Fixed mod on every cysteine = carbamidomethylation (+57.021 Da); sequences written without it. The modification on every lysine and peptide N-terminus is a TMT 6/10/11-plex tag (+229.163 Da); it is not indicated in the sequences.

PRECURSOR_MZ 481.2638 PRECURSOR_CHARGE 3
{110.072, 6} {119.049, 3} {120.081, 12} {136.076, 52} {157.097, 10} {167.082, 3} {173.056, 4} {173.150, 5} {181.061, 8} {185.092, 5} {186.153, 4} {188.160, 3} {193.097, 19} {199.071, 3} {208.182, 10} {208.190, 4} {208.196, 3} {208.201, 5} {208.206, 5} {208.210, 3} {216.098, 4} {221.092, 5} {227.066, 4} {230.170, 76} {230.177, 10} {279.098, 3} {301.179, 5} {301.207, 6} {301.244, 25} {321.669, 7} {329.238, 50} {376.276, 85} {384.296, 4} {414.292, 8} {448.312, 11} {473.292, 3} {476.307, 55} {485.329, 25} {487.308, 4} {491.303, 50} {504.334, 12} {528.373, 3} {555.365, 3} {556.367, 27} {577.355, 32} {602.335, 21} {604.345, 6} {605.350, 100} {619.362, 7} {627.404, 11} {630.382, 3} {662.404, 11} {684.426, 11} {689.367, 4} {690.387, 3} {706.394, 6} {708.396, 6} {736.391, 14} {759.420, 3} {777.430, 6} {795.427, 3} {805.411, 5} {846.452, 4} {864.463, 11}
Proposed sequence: VFEMSQDK
Probability correct: 99%
Next best: none
PTMs: only the fixed ones
Mass error: +0.5 ppm
Bond coverage: 7 of 7
Source protein: DNA replication licensing factor MCM6 (MCM6, Q14566)
Neutral mass: 1440.770 Da
Order taken from the database: none
Annotated peaks:
- 120.081: Imm-F
- 216.098: internal-SQ
- 230.170: intact tag
- 301.179: y3-H2O^2+
- 301.244: a1
- 329.238: b1
- 376.276: y1
- 448.312: a2
- 473.292: y2-H2O
- 476.307: b2
- 491.303: y2
- 577.355: a3
- 602.335: y3-NH3
- 605.350: b3
- 619.362: y3
- 689.367: y4-NH3
- 706.394: y4
- 708.396: a4
- 736.391: b4
- 805.411: b5-H2O

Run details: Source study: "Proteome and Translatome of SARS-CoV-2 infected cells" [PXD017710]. This sample is of Homo sapiens origin. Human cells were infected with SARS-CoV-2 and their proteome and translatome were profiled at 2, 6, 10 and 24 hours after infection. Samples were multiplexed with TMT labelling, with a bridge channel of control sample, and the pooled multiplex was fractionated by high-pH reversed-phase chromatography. Experimental condition: run type: fraction series; material: cells; fraction: 4. Proteins were proteolysed with trypsin. The instrument in this experiment was Q Exactive HF; ions were fragmented by HCD.